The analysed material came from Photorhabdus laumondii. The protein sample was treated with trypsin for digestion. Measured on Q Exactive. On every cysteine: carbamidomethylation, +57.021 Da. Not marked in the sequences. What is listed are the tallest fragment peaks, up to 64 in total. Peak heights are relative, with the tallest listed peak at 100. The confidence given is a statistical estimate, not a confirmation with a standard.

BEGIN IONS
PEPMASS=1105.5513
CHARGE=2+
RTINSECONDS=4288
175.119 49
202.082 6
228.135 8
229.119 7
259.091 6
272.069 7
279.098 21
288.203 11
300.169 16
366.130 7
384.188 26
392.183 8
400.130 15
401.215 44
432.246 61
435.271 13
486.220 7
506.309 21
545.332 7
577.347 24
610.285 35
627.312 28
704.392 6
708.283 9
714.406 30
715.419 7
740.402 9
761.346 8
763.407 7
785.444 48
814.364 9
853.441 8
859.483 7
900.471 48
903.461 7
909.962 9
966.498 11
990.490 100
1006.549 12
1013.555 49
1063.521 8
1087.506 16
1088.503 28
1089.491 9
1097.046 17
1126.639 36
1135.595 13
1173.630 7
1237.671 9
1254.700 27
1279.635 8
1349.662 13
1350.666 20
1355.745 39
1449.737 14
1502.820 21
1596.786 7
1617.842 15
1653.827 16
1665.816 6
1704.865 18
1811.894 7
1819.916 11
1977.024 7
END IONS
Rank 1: YDINSDFTQLLDAHAAFLR, 99%
Modified residues: none
Chemical formula: C100H148N26O31
Precursor error: +3.5 ppm
Explained intensity: 47%
Cleavages seen: 17 of 18
From protein: Peptidoglycan-associated lipoprotein (pal, A0A6L9JI69)
Order not shown by the fragments: Y1-D2
Marked peaks: y1 = 175.119 | internal NS = 202.082 | internal IN = 228.135 | internal DI = 229.119 | b2 = 279.098 | y2 = 288.203 | b3 = 392.183 | y3 = 435.271 | y4 = 506.309 | y5 = 577.347 | b6 = 708.283 | y6 = 714.406 | y6 iso1 = 715.419 | y7 = 785.444 | y8 = 900.471 | y16++ = 909.962 | y17++ = 966.498 | y9 = 1013.555 | precursor-NH3++ = 1097.046 | y10 = 1126.639 | y11-NH3 = 1237.671 | y11 = 1254.700 | y12 = 1355.745 | y13 = 1502.820 | y14 = 1617.842 | y15 = 1704.865